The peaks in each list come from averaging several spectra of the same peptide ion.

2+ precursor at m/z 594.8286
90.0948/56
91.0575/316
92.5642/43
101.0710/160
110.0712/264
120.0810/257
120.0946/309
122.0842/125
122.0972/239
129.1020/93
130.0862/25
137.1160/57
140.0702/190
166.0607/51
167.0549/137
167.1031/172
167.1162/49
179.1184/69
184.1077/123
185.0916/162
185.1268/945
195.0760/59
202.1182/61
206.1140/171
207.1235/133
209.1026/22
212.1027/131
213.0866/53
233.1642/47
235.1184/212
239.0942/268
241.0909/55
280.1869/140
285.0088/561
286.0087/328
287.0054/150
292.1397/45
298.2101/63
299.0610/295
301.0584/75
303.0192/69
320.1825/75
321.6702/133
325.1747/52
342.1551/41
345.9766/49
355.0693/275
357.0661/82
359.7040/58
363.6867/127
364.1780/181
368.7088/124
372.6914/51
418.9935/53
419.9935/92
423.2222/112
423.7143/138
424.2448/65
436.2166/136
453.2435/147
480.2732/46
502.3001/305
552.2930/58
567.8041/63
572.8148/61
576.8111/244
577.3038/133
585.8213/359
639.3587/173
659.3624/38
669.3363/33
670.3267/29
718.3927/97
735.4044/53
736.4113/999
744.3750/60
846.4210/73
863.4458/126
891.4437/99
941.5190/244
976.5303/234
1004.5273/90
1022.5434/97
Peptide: QTGR(+10)PHGFLR(+10) - 99%
Molecular formula: C39[13C]12H81N11[15N]8O13; Monoisotopic mass: 1187.6427 Da; Explained intensity: 44%; Backbone bonds with an ion: 7 of 9; From protein: Small ribosomal subunit protein uS14 (rpsN, P0AG59); Residues whose order the peaks leave open: Q1-T2, G3-R4
Peak assignments: a1 at 101.07; immonium H at 110.07; immonium F at 120.08; y1-H2O at 167.12; y1 at 185.13; a2 at 202.12; b2-H2O at 212.10; b2-NH3 at 213.09; internal PHG at 292.14; y2 at 298.21; y5^2+ at 320.18; internal HGF at 342.16; b7-H2O^2+ at 363.69; b7-NH3^2+ at 364.18; y6^2+ at 368.71; b7^2+ at 372.69; b4-NH3 at 436.22; b4 at 453.24; y8^2+ at 480.27; y4 at 502.30; internal PHGFL at 552.29; precursor-H2O^2+ at 585.82; y5 at 639.36; b6-NH3 at 670.33; y6 at 736.41; b7 at 744.38; a8 at 863.45; b8 at 891.44; a9 at 976.53; b9 at 1004.53

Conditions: Sample organism: Escherichia coli. Acquired with HCD fragmentation.